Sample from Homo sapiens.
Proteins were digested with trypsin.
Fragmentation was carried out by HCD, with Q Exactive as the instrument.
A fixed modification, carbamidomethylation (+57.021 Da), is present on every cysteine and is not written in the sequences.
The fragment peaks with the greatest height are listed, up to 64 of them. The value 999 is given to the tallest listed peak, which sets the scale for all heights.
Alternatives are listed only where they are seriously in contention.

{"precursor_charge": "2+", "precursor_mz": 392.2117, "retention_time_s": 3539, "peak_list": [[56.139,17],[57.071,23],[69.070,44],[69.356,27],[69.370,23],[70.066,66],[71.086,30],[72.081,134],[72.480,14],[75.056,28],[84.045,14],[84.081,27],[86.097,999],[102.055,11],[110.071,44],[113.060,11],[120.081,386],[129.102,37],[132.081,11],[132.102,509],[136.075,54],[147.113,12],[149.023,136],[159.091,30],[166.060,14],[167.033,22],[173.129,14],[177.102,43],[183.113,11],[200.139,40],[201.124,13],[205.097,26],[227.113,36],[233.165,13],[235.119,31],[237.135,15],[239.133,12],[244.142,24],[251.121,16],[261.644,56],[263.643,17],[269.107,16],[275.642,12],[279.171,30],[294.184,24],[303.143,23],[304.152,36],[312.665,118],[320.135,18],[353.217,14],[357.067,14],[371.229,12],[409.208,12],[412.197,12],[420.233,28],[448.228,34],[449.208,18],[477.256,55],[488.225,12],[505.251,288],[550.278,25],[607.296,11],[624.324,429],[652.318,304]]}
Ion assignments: immonium L/I = 86.097 | y1 = 132.102 | a6 = 624.324 | immonium F = 120.081 | b6 = 652.318 | b5 = 505.251 | a5 = 477.256 | internal-GF-CO = 177.102 | b2-NH3 = 227.113 | b4 = 448.228 | y2 = 279.171 | a4 = 420.233 | internal-GF = 205.097 | b2 = 244.142 | b5-NH3 = 488.225
Possible peptides: {"SRGFGFI": "80%", "other": "20%"}
Measured neutral mass: 782.409 Da